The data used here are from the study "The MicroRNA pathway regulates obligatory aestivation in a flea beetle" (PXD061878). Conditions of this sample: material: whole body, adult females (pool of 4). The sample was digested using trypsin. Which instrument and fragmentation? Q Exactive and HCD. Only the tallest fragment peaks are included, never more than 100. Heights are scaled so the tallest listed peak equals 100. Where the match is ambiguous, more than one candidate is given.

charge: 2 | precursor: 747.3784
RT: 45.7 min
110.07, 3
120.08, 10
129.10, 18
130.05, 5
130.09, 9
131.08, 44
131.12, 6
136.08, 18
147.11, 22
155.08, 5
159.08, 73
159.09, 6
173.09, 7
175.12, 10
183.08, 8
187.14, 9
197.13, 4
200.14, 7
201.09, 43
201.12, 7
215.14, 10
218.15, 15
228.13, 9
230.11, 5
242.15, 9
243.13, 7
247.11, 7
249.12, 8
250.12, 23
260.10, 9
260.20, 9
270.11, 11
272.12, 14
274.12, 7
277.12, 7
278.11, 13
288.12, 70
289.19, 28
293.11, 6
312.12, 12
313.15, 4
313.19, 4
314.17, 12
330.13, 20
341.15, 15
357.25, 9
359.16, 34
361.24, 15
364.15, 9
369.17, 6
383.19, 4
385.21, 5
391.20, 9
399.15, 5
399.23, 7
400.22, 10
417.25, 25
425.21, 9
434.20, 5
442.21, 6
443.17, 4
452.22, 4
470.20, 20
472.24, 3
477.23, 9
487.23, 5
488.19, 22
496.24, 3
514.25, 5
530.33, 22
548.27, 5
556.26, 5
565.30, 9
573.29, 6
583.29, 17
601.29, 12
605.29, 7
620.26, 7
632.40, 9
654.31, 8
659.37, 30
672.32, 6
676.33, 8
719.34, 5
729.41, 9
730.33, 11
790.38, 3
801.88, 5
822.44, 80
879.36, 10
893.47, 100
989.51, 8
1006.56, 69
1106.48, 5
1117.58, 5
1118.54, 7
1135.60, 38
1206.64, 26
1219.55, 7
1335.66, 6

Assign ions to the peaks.
147.11 (y1 +K) | 218.15 (y2 +A) | 289.19 (y3 +A) | 417.25 (y4 +Q) | 530.33 (y5 +L) | 659.37 (y6 +E) | 822.44 (y7 +Y) | 893.47 (y8 +A) | 1006.56 (y9 +L) | 1135.60 (y10 +E) | 1206.64 (y11 +A) | 159.08 (b2 +SA) | 288.12 (b3 +E) | 359.16 (b4 +A) | 601.29 (b6 +EL) | 672.32 (b7 +A) | 129.10 (y1-H2O) | 130.09 (y1-NH3) | 200.14 (y2-H2O) | 201.12 (y2-NH3) | 399.23 (y4-H2O) | 400.22 (y4-NH3) | 270.11 (b3-H2O) | 341.15 (b4-H2O) | 654.31 (b7-H2O) | 131.08 (a2) | 573.29 (a6) | 173.09 (internal AE-CO) | 183.08 (internal AE-H2O) | 201.09 (internal AE) | 215.14 (internal EL-CO) | 242.15 (internal LQ) | 243.13 (internal EL) | 272.12 (internal AEA) | 293.11 (internal YE) | 312.12 (internal EAE-H2O) | 313.19 (internal LQA) | 314.17 (internal AEL) | 330.13 (internal EAE) | 364.15 (internal AYE) | 385.21 (internal AELA) | 477.23 (internal ELAY) | 136.08 (imm. Y)

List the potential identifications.
SAEAELAYELQAAK
Certainty: almost certain, 99%

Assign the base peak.
m/z 893.47 corresponds to y8, i.e. the last 8 residues (AYELQAAK), charge 1+.